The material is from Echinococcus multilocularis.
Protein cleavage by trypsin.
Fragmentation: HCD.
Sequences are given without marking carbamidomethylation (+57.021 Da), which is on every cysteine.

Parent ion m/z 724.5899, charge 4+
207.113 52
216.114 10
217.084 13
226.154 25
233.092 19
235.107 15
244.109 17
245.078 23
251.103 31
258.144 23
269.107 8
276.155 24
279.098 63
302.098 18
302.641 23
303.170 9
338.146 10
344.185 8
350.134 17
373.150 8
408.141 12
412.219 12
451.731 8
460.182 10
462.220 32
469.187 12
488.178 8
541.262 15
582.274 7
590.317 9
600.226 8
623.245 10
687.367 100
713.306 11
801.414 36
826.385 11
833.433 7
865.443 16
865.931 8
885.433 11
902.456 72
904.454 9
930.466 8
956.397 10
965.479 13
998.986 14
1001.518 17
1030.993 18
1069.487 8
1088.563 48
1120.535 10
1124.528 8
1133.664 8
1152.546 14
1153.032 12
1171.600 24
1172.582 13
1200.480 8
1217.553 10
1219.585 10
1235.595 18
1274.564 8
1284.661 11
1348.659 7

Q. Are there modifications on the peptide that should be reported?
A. Modified: yes (oxidation on M15).

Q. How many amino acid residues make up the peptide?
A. Residues: 25.

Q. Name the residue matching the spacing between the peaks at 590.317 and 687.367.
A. Here the gap is 97.050, a match for proline (P) with its residue mass of 97.053.

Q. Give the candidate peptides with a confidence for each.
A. IAYDEGWMAEHMLIM(+15.99)SVTNPKGEEK
Match confidence: 0.90
Could also be: IAYDEGWMAEHM(+15.99)LIMSVTNPKGEEK - 0.05
Too few site-determining ions to place the modification firmly.

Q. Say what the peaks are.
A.
207.113  int(AY-CO)
216.114  int(GW-CO)
217.084  int(DE-CO)
226.154  int(PK)
235.107  int(AY)
244.109  int(GW)
245.078  int(DE)
251.103  int(YD-CO)
258.144  y2-H2O
269.107  int(HM)
276.155  y2
279.098  int(YD)
302.098  int(DEG)
338.146  int(AEH)
344.185  y6²⁺
350.134  int(AYD)
373.150  int(EGW)
408.141  int(YDE)
412.219  int(VTNP)
451.731  y8²⁺
462.220  y4
469.187  int(MAEH)
488.178  int(DEGW)
541.262  int(PKGEE)
590.317  y5
687.367  y6
801.414  y7
833.433  y15-CH4SO²⁺
865.443  y15²⁺
885.433  y8-NH3
902.456  y8
965.479  y17²⁺
1001.518  y9
1030.993  y18²⁺
1088.563  y10
1152.546  y20²⁺
1171.600  y11-CH4SO
1217.553  b21²⁺
1235.595  y11
1274.564  y22²⁺
1348.659  y12

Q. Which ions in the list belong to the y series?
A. y2, y4, y5, y6, y7, y8, y9, y10, y11, y12, y15, y17, y18, y20 and y22.

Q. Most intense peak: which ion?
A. m/z 687.367 corresponds to y6, i.e. the last 6 residues (PKGEEK), charge 1+.

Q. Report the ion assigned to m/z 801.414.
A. The identity of the m/z 801.414 peak is y7: the last 7 residues (NPKGEEK), charge 1+.